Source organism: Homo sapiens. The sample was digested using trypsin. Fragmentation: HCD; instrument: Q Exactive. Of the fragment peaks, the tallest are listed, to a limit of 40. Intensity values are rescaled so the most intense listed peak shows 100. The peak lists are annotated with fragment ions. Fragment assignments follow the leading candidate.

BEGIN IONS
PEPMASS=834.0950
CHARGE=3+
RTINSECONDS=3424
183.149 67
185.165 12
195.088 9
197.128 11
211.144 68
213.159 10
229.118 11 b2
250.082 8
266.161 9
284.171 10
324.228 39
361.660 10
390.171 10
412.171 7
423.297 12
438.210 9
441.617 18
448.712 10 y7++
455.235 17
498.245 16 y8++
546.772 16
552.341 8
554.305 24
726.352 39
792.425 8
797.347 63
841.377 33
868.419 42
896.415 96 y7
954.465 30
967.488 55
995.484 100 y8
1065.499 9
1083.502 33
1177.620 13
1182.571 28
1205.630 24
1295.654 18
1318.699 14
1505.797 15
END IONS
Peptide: EVFSRYGPLSGVNVVYDQ(deam)RTGR, probability 55%; else something unlisted, probability 45%